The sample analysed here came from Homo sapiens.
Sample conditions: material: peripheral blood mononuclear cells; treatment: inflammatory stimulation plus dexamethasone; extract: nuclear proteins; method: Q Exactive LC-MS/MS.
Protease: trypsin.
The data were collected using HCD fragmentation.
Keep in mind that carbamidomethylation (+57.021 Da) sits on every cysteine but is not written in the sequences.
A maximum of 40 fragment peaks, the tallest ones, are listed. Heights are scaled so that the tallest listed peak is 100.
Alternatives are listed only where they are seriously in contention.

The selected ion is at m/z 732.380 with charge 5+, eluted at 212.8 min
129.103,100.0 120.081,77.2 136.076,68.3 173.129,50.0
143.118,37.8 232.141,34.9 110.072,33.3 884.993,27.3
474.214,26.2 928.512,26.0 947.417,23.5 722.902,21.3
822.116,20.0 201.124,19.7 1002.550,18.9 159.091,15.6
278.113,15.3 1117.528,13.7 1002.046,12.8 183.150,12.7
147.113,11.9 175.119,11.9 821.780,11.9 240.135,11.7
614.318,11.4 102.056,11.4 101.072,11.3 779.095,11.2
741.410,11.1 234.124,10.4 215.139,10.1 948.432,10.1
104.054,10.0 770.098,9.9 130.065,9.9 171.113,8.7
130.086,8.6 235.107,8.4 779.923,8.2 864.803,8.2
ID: GLPYRATENDIYNFFSPLNPVRVHIEIGPDGR picked at isotope +1
Est. probability: 90%
Bond coverage: 9 of 31
From protein: Heterogeneous nuclear ribonucleoprotein H (HNRNPH1, P31943)
Residues: 295-326
Organism: Homo sapiens
Observed mass: 3656.864 Da (M+1 peak)
Stretches of unproven order: G1-L2, P3-D10, I11-F14, P17-L18, P20-D30
Peak assignments: {"175.12": "y1", "232.14": "y2", "722.90": "y13²⁺", "779.92": "y14²⁺", "884.99": "y16²⁺", "928.51": "y17²⁺", "1002.05": "y18²⁺", "171.11": "b2", "1117.53": "b10", "741.41": "b7-H2O", "143.12": "a2", "235.11": "internal FS", "278.11": "internal YN", "102.06": "Imm-E", "110.07": "Imm-H", "120.08": "Imm-F", "136.08": "Imm-Y", "1002.55": "y18²⁺ isotope"}